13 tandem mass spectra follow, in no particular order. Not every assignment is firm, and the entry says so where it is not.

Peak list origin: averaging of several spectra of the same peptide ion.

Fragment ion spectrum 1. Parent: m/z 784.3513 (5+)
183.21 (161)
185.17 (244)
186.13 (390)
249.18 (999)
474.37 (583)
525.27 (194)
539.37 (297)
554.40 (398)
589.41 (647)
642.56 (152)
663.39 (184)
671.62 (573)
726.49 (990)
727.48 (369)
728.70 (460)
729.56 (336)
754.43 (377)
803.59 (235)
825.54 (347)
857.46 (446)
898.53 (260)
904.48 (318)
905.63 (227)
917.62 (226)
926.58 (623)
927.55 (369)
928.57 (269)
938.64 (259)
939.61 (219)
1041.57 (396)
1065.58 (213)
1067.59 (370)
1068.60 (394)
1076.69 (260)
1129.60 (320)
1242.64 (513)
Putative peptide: YIAEHGGSTNAFTSSEHTNFYFDVNSDSLHDALDR (prob. 90%)
Formula: C170H241N47O61; Calculated monoisotopic mass: 3916.7201 Da
Fragment assignments: a2 (249.18) | y4 (474.37) | y5 (589.41) | y12²⁺ (671.62) | y6 (726.49) | y6 M+1 (727.48) | y22³⁺ (857.46) | b9-H2O (898.53) | y8 (926.58) | y8 M+1 (927.55) | y9 (1041.57) | b20-H2O²⁺ (1067.59) | b20²⁺ (1076.69) | y11 (1242.64)

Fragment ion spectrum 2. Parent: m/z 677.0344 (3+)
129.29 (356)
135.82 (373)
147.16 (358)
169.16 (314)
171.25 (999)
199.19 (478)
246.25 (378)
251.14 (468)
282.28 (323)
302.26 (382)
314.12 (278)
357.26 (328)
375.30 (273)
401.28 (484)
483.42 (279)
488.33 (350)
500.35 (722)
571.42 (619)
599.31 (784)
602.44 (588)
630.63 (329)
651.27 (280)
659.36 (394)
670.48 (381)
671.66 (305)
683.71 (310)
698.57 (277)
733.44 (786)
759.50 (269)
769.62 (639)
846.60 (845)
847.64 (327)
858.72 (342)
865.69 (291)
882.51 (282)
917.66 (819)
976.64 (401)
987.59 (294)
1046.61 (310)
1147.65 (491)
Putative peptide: VVDADVVALTEALMNELVK (prob. 98%)
Formula: C89H153N21O30S; Calculated monoisotopic mass: 2028.0813 Da
Fragment assignments: y1 (147.16) | a2 (171.25) | b2 (199.19) | y2 (246.25) | b3 (314.12) | b10-H2O²⁺ (483.42) | y4 (488.33) | b5 (500.35) | b6 (599.31) | y5 (602.44) | b7 (698.57) | y6 (733.44) | y7 (846.60) | y7 M+1 (847.64) | y16²⁺ (858.72) | b9 (882.51) | y8 (917.66) | y9 (1046.61) | y10 (1147.65)

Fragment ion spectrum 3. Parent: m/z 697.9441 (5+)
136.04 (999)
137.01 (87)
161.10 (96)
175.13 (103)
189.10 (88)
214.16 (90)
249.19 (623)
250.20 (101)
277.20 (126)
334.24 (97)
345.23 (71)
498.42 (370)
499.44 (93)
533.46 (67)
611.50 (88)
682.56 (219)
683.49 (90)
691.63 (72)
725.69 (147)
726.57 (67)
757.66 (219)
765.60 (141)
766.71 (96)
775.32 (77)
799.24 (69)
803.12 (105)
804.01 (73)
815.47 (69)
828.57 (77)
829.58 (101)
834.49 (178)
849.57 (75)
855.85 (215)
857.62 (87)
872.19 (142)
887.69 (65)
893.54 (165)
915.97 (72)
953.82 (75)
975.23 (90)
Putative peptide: YLGMVNMIGTHFEENHVATGFGNHM[Oxidation]AIPILR (prob. 70%); else YLGMVNM[Oxidation]IGTHFEENHVATGFGNHMAIPILR (prob. 10%); else YLGM[Oxidation]VNMIGTHFEENHVATGFGNHMAIPILR (prob. 5%)
Too few site-determining ions to place the modification firmly.
Fragment assignments, assuming the first: imm Y (136.04) | y1 (175.13) | a2 (249.19) | b2 (277.20) | b3 (334.24) | y4 (498.42) | y4 M+1 (499.44) | y5 (611.50) | y6 (682.56) | y6 M+1 (683.49) | y14²⁺ (757.66) | y7 (829.58) | y23³⁺ (855.85) | y24³⁺ (893.54) | y26³⁺ (975.23)

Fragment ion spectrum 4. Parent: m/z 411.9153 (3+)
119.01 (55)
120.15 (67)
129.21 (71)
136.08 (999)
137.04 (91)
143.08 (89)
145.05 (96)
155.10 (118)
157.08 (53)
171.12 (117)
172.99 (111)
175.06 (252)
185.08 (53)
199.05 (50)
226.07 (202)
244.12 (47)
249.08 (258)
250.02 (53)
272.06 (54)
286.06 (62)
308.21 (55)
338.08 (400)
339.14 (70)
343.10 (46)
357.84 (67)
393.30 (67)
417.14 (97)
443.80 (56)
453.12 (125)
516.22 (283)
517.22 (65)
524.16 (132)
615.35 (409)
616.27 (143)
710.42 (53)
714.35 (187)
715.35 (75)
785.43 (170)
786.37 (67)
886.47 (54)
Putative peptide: YLATAVVVNKR (prob. 99%)
Formula: C56H96N16O15; Calculated monoisotopic mass: 1232.7241 Da
Fragment assignments: imm Y (136.08) | y1-H2O (157.08) | y1 (175.06) | a2 (249.08) | y2-NH3 (286.06) | y5²⁺ (308.21) | y7²⁺ (393.30) | y3 (417.14) | y8²⁺ (443.80) | y4 (516.22) | y4 M+1 (517.22) | y5 (615.35) | y5 M+1 (616.27) | y6 (714.35) | y6 M+1 (715.35) | y7 (785.43) | y7 M+1 (786.37) | y8 (886.47)

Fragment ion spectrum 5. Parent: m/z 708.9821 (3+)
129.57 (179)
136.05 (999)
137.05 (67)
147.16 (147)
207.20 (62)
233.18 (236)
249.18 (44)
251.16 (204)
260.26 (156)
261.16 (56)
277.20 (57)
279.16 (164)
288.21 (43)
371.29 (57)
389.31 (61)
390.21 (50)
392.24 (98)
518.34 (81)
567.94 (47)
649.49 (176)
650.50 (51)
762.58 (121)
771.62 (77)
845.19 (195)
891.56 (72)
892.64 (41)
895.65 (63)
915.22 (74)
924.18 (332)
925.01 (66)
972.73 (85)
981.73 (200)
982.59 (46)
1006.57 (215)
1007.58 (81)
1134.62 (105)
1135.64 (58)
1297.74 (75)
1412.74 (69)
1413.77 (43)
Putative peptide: YDGTFEDYKDELMEEIK (prob. 99%)
Formula: C94H137N19O35S; Calculated monoisotopic mass: 2123.9245 Da
Fragment assignments: imm Y (136.05) | y1 (147.16) | a2 (251.16) | y2 (260.26) | b2 (279.16) | y3-H2O (371.29) | y3 (389.31) | y4 (518.34) | y9²⁺ (567.94) | y5 or y10²⁺ (649.49) | y6 (762.58) | y12²⁺ (771.62) | y13²⁺ (845.19) | y7 (891.56) | y7 M+1 (892.64) | y14²⁺ (895.65) | y15-H2O²⁺ (915.22) | y15²⁺ (924.18) | y16-H2O²⁺ (972.73) | y16²⁺ (981.73) | y8 (1006.57) | y8 M+1 (1007.58) | y9 (1134.62) | y9 M+1 (1135.64) | y10 (1297.74) | y11 (1412.74) | y11 M+1 (1413.77)

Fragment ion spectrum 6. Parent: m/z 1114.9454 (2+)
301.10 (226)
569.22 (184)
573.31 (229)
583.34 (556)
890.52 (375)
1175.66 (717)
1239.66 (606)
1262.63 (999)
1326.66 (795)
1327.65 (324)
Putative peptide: YPS[Phospho]M[Oxidation]DNVSSPTGSINSSM[Oxidation]SR (prob. 45%); else Y[Phospho]PSM[Oxidation]DNVSSPTGSINSSM[Oxidation]SR (prob. 10%)
Too few site-determining ions to place the modification firmly.
Fragment assignments, assuming the first: y5 (583.34) | y12 (1239.66) | y13 (1326.66) | y13 M+1 (1327.65)

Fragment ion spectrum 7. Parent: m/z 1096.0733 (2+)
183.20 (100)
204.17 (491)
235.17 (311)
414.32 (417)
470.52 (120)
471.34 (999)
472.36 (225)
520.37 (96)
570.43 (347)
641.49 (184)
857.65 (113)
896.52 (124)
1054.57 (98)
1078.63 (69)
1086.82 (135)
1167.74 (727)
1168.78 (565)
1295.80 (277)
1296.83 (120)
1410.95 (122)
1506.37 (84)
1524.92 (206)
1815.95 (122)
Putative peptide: VYIGSFNDKPVNESAVGPLGK (prob. 99%)
Formula: C99H155N25O31; Calculated monoisotopic mass: 2190.1321 Da
Fragment assignments: y2 (204.17) | a2 (235.17) | y4 (414.32) | y5 (471.34) | y5 M+1 (472.36) | b5 (520.37) | y6 (570.43) | y7 (641.49) | y9 (857.65) | b8 (896.52) | p-H2O²⁺ (1086.82) | y12 (1167.74) | y12 M+1 (1168.78) | y13 (1295.80) | y13 M+1 (1296.83) | y14 (1410.95) | y15 (1524.92) | y18 (1815.95)

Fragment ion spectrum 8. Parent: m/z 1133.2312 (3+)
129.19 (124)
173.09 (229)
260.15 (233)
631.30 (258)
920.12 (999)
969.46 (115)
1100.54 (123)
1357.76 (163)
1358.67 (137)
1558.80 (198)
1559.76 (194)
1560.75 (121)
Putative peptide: VTLGDALSM[Oxidation]N[Deamidated]RPSEAPPTSVEELQNLAGGADIK (prob. 20%); else VTLGDALSM[Oxidation]NRPSEAPPTSVEELQN[Deamidated]LAGGADIK (prob. 20%); else VTLGDALSM[Oxidation]NRPSEAPPTSVEELQ[Deamidated]NLAGGADIK (prob. 15%)
Too few site-determining ions to place the modification firmly.
Fragment assignments, assuming the first: y1-H2O (129.19) | a2 (173.09) | y2 (260.15) | y7 (631.30) | y18²⁺ (920.12) | y10-NH3 (969.46) | y32³⁺ (1100.54) | y13 (1357.76) | y13 M+1 (1358.67)

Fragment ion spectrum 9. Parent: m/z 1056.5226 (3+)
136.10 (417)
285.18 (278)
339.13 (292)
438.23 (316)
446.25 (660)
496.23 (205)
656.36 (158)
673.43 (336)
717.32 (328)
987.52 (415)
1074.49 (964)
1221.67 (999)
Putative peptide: VYVGNLAWGVDN[Deamidated]STLENLFSEQGQVLDAK (prob. 30%); else VYVGNLAWGVDNSTLEN[Deamidated]LFSEQGQVLDAK (prob. 25%)
Too few site-determining ions to place the modification firmly.
Fragment assignments, assuming the first: imm Y (136.10) | y4 (446.25) | y6-NH3 (656.36) | y6 (673.43) | b7 (717.32) | y9 (987.52) | y10 (1074.49) | y11 (1221.67)

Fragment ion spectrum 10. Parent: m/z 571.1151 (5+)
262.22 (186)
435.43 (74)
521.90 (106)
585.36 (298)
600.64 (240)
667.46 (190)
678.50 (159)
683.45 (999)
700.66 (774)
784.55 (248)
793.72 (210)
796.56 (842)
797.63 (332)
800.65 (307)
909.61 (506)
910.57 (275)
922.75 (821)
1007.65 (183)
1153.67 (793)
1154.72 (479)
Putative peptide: VSLDLEHNLLHQVSLPFLIVHGGADK (prob. 90%)
Formula: C130H207N35O37; Calculated monoisotopic mass: 2850.5392 Da
Fragment assignments: y2 (262.22) | y15-H2O³⁺ (521.90) | y7 (683.45) | b12²⁺ (700.66) | b14-H2O²⁺ (784.55) | b14²⁺ (793.72) | y8 (796.56) | y8 M+1 (797.63) | y9 (909.61) | y9 M+1 (910.57) | y11 (1153.67) | y11 M+1 (1154.72)

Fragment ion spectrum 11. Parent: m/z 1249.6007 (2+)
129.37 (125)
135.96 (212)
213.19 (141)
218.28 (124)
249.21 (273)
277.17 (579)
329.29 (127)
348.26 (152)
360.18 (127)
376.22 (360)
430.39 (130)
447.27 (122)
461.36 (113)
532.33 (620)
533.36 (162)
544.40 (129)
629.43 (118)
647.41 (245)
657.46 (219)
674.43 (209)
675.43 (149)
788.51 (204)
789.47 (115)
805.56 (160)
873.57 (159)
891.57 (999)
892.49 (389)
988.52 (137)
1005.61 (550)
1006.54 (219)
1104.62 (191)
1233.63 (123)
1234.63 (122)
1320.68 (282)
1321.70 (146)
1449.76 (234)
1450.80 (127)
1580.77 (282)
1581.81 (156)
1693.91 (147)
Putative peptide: YLVLANMLMESEVNPFDGQEAK (prob. 99%)
Formula: C110H172N26O36S2; Calculated monoisotopic mass: 2497.1869 Da
Fragment assignments: y2 (218.28) | a2 (249.21) | b2 (277.17) | y3-H2O (329.29) | a3 (348.26) | b3 (376.22) | a4 (461.36) | y5 (532.33) | y5 M+1 (533.36) | y6-H2O (629.43) | y6 (647.41) | b6-NH3 (657.46) | b6 (674.43) | b7-NH3 (788.51) | b7-NH3 M+1 (789.47) | b7 (805.56) | y8-H2O (873.57) | y8 (891.57) | y8 M+1 (892.49) | y9-NH3 (988.52) | y9 (1005.61) | y9 M+1 (1006.54) | y10 (1104.62) | y11 (1233.63) | y12 (1320.68) | y12 M+1 (1321.70) | y13 (1449.76) | y13 M+1 (1450.80) | y14 (1580.77) | y14 M+1 (1581.81) | y15 (1693.91)

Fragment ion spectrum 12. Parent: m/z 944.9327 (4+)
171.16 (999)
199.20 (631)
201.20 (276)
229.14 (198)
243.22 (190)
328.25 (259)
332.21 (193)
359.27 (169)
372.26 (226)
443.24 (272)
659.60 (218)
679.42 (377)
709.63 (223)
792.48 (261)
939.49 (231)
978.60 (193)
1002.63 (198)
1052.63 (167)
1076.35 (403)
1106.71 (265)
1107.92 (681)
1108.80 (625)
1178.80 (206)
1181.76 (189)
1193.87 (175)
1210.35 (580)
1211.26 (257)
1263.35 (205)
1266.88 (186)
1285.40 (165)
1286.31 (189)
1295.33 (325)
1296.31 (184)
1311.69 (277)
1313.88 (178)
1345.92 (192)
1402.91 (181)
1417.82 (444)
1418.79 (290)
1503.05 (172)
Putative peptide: VVESEDIAEN[Deamidated]TGLGFPHTSHC[Carbamidomethyl]LASGDIM[Oxidation]ISC[Carbamidomethyl]LGDK (prob. 99%)
Formula: C158H250N42O59S3; Calculated monoisotopic mass: 3775.7015 Da
Fragment assignments: a2 (171.16) | b2 (199.20) | b3 (328.25) | y6 (679.42) | y7 (792.48) | y8 (939.49) | y28³⁺ (1002.63) | y9 (1052.63) | y20²⁺ (1107.92) | y21²⁺ (1181.76) | y33³⁺ (1193.87) | y22²⁺ (1210.35) | y23²⁺ (1266.88) | y24-H2O²⁺ (1286.31) | y24²⁺ (1295.33) | y12 (1311.69) | y25²⁺ (1345.92) | y28²⁺ (1503.05)

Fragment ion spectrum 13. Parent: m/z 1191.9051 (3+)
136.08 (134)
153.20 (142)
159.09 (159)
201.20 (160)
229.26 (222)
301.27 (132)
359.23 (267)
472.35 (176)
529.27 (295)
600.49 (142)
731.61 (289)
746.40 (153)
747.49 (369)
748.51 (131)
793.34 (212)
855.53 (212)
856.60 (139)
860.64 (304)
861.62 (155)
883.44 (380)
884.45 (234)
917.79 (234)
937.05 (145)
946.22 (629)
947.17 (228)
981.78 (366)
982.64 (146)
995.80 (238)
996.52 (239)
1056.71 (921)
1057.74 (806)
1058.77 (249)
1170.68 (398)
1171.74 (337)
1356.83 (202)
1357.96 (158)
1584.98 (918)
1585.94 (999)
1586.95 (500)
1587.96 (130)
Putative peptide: YSDGHWHPPVVADEQDGVPMWNPVLFQLPSR (prob. 90%)
Formula: C164H233N43O46S; Calculated monoisotopic mass: 3572.6936 Da
Fragment assignments: imm Y (136.08) | imm W (159.09) | y3 (359.23) | y4 (472.35) | y5 (600.49) | b13²⁺ (731.61) | b6 (746.40) | y6 (747.49) | y6 M+1 (748.51) | y13²⁺ (793.34) | a7 (855.53) | y7 (860.64) | y7 M+1 (861.62) | b7 (883.44) | b7 M+1 (884.45) | b16²⁺ (917.79) | b17-H2O²⁺ (937.05) | b17²⁺ (946.22) | b18²⁺ (995.80) | y9 (1056.71) | y10 (1170.68) | y10 M+1 (1171.74) | y11 (1356.83) | y13 (1584.98) | y13 M+1 (1585.94)

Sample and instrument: The sample under study is from Zea mays. Fragmentation by HCD. The fragment scans are low resolution (about ±0.5 m/z).